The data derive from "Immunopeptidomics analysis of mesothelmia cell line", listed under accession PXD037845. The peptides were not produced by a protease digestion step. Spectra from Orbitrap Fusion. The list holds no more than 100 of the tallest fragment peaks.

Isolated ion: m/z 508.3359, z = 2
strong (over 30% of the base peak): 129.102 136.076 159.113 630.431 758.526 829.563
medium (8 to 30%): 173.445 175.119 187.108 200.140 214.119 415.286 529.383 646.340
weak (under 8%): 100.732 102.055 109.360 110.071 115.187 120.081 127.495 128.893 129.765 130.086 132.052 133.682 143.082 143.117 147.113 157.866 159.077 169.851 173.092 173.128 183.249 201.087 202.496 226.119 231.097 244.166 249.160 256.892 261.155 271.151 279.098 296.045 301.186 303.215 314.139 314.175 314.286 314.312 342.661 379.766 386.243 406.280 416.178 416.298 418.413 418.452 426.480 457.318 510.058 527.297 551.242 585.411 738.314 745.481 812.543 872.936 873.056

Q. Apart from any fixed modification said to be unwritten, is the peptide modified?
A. The answer is no.

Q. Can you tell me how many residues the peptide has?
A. 9 residues long.

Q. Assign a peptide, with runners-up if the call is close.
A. SVAKTILKR - confident

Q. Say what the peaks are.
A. {"y5": 630.431, "y7": 829.563, "a2": 159.113, "y6": 758.526, "b2": 187.108, "y4": 529.383, "y7++": 415.286, "internal-AK": 200.140, "y1": 175.119, "y7-NH3": 812.543, "y6++": 379.766, "y2": 303.215, "y3": 416.298, "y7-H2O++": 406.280, "b4": 386.243, "internal-AKT": 301.186}